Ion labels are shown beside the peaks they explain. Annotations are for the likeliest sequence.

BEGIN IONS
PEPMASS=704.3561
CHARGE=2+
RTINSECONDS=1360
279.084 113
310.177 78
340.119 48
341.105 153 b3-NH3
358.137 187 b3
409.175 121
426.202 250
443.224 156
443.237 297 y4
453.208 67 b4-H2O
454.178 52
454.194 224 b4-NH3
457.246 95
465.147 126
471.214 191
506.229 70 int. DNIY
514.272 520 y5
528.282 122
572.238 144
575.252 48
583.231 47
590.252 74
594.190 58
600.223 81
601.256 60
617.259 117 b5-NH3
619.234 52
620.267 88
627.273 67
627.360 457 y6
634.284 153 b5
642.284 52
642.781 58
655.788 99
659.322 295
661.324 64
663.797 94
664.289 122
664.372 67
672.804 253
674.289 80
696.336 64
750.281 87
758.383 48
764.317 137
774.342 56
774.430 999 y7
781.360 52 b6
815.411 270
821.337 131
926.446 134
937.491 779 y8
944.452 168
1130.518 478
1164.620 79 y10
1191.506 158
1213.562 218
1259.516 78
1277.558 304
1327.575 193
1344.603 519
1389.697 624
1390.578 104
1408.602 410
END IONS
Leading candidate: QDNIYFIAGPNR, probability 0.99
Mods: none
Explained intensity: 36%
Precursor neutral mass: 1406.698 Da
Order taken from the database: Q1-D2, G9-R12
Apparently also in the isolation window: MM[Oxidation]GEEGVMAFYK, charge 2, m/z 704.80; its peaks: 279.084 -> b2, 310.177 -> y2, 457.246 -> y3, 465.147 -> b4, 528.282 -> y4, 594.190 -> b5, 659.322 -> y5, 750.281 -> b7, 815.411 -> y7, 944.452 -> y8, 1130.518 -> y10, 1277.558 -> y11

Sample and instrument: For digestion, trypsin was used. Instrument: timsTOF Pro.